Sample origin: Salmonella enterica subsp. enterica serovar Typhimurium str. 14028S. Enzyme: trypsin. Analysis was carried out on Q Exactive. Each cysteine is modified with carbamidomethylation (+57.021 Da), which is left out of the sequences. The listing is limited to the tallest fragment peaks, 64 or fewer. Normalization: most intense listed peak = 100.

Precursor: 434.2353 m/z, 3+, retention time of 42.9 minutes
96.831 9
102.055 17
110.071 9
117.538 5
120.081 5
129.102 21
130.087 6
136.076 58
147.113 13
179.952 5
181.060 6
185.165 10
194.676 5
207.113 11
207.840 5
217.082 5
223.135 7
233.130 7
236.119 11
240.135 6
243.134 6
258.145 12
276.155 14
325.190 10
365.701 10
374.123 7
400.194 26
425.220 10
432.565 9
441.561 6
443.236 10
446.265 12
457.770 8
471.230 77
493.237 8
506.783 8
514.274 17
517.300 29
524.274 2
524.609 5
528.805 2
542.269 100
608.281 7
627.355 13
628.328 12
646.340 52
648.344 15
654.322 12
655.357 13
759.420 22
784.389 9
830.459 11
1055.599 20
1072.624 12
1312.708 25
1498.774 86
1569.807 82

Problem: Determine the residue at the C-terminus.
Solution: That is lysine (K).

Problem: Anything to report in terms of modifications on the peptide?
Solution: No, nothing to report.

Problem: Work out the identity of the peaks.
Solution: 102.055 = imm(E); 129.102 = y1-H2O; 130.087 = y1-NH3; 147.113 = y1; 236.119 = b4++; 243.134 = IE internal; 258.145 = y2-H2O; 276.155 = y2; 400.194 = b3; 443.236 = a4; 446.265 = y4; 471.230 = b4; 514.274 = a5; 517.300 = y5; 542.269 = b5; 627.355 = a6; 628.328 = y6-H2O; 646.340 = y6; 655.357 = b6; 759.420 = y7; 784.389 = b7; 830.459 = y8

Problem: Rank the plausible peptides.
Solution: RDQAAIEAGIEK
ID confidence: 99%